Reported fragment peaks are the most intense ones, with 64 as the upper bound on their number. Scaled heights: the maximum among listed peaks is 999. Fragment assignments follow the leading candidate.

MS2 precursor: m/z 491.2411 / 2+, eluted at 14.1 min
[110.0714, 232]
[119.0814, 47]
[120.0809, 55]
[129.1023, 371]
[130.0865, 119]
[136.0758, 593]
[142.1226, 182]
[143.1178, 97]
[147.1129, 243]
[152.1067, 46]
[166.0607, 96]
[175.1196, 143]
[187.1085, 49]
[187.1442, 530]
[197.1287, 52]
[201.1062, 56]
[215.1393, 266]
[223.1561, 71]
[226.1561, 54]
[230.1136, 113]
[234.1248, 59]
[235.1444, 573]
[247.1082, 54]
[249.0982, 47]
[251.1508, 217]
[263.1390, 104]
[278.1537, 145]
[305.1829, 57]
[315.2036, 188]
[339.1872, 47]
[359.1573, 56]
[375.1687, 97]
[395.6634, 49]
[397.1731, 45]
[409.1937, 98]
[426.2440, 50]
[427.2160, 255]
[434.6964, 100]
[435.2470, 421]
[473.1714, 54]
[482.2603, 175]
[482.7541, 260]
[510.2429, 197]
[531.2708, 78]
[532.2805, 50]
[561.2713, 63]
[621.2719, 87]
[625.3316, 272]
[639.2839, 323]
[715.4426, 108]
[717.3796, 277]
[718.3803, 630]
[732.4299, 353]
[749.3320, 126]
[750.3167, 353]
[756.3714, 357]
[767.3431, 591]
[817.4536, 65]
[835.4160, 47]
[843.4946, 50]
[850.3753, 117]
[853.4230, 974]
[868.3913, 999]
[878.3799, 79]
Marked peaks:
147.1129: y1 +K
278.1537: y2 +M
409.1937: y3 +M
510.2429: y4 +T
639.2839: y5 +E
767.3431: y6 +Q
868.3913: y7 +T
434.6964: y7++
215.1393: b2 +IT
129.1023: y1-H2O
130.0865: y1-NH3
247.1082: y4-NH3++
621.2719: y5-H2O
749.3320: y6-H2O
750.3167: y6-NH3
375.1687: y6-H2O++
850.3753: y7-H2O
197.1287: b2-H2O
187.1442: a2
315.2036: a3
359.1573: int. TQE
Hits:
* ITQETMMK (99%)
Molecular formula: C40H72N10O14S2
Theoretical neutral mass: 980.4671 Da
Error: +0.6 ppm
Intensity explained: 40%
Bonds covered: 7 of 7
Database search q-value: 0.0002
Residues whose order the peaks leave open: none

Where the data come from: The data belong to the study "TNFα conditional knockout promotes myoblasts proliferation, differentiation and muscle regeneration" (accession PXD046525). Species: Mus musculus. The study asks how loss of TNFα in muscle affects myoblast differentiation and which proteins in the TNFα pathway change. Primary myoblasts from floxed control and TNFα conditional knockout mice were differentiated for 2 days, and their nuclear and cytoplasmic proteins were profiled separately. Nuclear/cytoplasmic protein kit extraction, sonication, acetone precipitation, trypsin digestion, DTT/IAA; nanoLC (EASY-nLC 1200, 25 cm C18, 90 min gradient) on Orbitrap Exploris 480 with FAIMS (-45/-65 V), DDA top-25 HCD. Recorded for this sample: material: primary myoblasts; genotype: floxed control (Tnf flox); time: 2 days differentiation; extract: nuclear protein fraction. enzyme=trypsin. For these measurements the instrument was Orbitrap Exploris 480 and fragmentation was done by HCD.